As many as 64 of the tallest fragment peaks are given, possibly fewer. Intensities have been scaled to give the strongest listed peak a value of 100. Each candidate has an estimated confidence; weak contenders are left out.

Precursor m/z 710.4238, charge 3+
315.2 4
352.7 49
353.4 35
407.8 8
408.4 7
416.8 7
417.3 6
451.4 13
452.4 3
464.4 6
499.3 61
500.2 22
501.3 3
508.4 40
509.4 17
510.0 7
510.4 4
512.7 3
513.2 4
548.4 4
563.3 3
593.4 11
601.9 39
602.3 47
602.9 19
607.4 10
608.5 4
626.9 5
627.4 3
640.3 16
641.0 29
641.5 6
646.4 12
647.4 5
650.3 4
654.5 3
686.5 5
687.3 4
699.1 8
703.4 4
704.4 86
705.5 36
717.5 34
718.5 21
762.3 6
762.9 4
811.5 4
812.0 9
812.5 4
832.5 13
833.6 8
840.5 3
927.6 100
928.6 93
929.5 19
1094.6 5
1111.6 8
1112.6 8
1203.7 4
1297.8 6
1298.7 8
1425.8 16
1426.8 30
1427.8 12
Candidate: [+304.2071]-VELAPLPSWQPVGK[+304.2071]
How sure: confident
Molecular formula: C88[13C]14H163N19[15N]4O25; Monoisotopic mass: 2128.2542 Da; Matched intensity: 51%; Backbone bonds with an ion: 9 of 13; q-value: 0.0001; Order taken from the database: V1-L3, P5-L6, P7-S8
Annotated peaks:
m/z 927.6: b6+
m/z 704.4: y4+
m/z 352.7: y4++
m/z 508.4: y2+
m/z 601.9: y8++
m/z 705.5: y4+ isotope
m/z 717.5: b4+
m/z 509.4: y2+ isotope
m/z 1425.8: b10+
m/z 640.3: b9-H2O++
m/z 451.4: y1+
m/z 832.5: y5+
m/z 646.4: b3+
m/z 607.4: y3+
m/z 1111.6: b8+
m/z 1298.7: y9-NH3+
m/z 833.6: y5+ isotope
m/z 510.0: y6++
m/z 416.8: y5++
m/z 1297.8: b9+
m/z 647.4: b3+ isotope
m/z 686.5: y4-H2O+
m/z 811.5: b12++
m/z 608.5: y3+ isotope
m/z 452.4: y1+ isotope

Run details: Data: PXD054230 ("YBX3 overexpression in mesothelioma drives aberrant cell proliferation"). Origin (species): Homo sapiens. The digestion used trypsin. These are CID spectra acquired on Orbitrap Fusion Lumos. Fragment m/z values are accurate only to about 0.5.